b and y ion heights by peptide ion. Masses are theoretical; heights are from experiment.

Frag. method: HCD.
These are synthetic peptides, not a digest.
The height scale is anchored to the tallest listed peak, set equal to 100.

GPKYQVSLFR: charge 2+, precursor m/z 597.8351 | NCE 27
155.081 28 [b2] | 175.119 10 [y1] | 283.176 37 [b3] | 322.187 5 [y2]
435.271 5 [y3] | 446.240 36 [b4] | 520.798 50 [y8 2+] | 522.303 29 [y4]
569.324 24 [y9 2+] | 574.298 12 [b5] | 621.372 35 [y5] | 673.367 12 [b6]
749.430 67 [y6] | 760.399 2 [b7] | 873.483 4 [b8] | 912.494 100 [y7]
1020.551 4 [b9] | 1040.589 20 [y8]

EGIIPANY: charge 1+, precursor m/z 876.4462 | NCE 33
182.081 3 [y1] | 187.071 17 [b2] | 296.124 44 [y2] | 300.155 39 [b3]
367.161 10 [y3] | 413.239 2 [b4] | 464.214 100 [y4] | 510.292 1 [b5]
577.298 7 [y5]

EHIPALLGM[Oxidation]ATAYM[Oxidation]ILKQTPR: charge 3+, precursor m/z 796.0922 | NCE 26
175.119 1 [y1] | 267.109 37 [b2] | 272.172 1 [y2] | 373.219 1 [y3]
380.193 62 [b3] | 501.278 1 [y4] | 629.373 2 [y5] | 742.457 1 [y6]
778.402 2 [y13 2+] | 806.913 5 [y14 2+] | 863.455 4 [y15 2+] | 919.997 2 [y16 2+]
955.516 2 [y17 2+] | 1004.042 100 [y18 2+] | 1060.584 10 [y19 2+] | 1165.640 1 [y9]

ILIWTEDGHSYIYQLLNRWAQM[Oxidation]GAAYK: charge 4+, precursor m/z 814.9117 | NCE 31
147.113 16 [y1] | 227.175 100 [b2] | 310.176 15 [y2] | 340.259 12 [b3]
381.213 7 [y3] | 656.307 5 [y6] | 712.859 7 [y12 2+] | 769.401 9 [y13 2+]
796.393 5 [b13 2+] | 801.415 4 [b19 3+] | 834.406 5 [y21 3+] | 877.420 8 [y22 3+]
911.103 44 [y23 3+] | 914.962 9 [y15 2+] | 971.504 15 [y16 2+] | 973.129 47 [y24 3+]
1010.824 32 [y25 3+] | 1053.036 8 [y17 2+] | 1065.536 8 [b9] | 1096.552 14 [y18 2+]
1165.081 8 [y19 2+] | 1315.632 9 [b11] | 1366.150 11 [y23 2+]

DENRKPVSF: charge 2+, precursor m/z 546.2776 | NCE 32
166.086 41 [y1] | 245.077 28 [b2] | 253.118 88 [y2] | 322.162 6 [b5 2+]
352.187 2 [y3] | 359.120 2 [b3] | 370.688 28 [b6 2+] | 420.222 83 [b7 2+]
424.243 42 [y7 2+] | 449.239 23 [y4] | 463.738 37 [b8 2+] | 488.764 40 [y8 2+]
515.221 22 [b4] | 577.334 7 [y5] | 643.316 100 [b5] | 733.436 5 [y6]
740.369 7 [b6] | 839.437 75 [b7] | 847.478 15 [y7] | 926.469 4 [b8]

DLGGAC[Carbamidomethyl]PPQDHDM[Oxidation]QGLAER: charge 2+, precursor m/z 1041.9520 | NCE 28
175.119 3 [y1] | 304.162 2 [y2] | 343.161 2 [b4] | 375.199 2 [y3]
414.198 12 [b5] | 545.304 6 [y5] | 574.229 10 [b6] | 673.363 2 [y6]
706.815 6 [y12 2+] | 755.341 100 [y13 2+] | 820.398 8 [y7] | 835.357 19 [y14 2+]
870.875 3 [y15 2+] | 899.386 9 [y16 2+] | 927.897 15 [y17 2+] | 935.425 6 [y8]
984.439 14 [y18 2+] | 1072.484 7 [y9] | 1187.511 3 [y10] | 1263.506 3 [b12]
1410.541 2 [b13] | 1412.622 10 [y12] | 1509.675 26 [y13] | 1669.706 2 [y14]

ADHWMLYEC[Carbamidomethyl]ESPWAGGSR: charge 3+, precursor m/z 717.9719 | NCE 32
175.119 9 [y1] | 262.151 2 [y2] | 317.159 1 [y6 2+] | 319.172 4 [y3]
324.130 17 [b3] | 365.685 37 [y7 2+] | 376.194 32 [y4] | 409.201 6 [y8 2+]
447.231 45 [y5] | 459.202 3 [b7 2+] | 510.210 20 [b4] | 523.724 1 [b8 2+]
633.310 31 [y6] | 641.250 29 [b5] | 730.363 100 [y7] | 754.334 39 [b6]
756.333 2 [y13 2+] | 817.395 42 [y8] | 917.397 20 [b7] | 946.438 15 [y9]
1046.440 16 [b8] | 1106.468 9 [y10] | 1206.471 3 [b9] | 1235.511 2 [y11]
1422.545 3 [b11]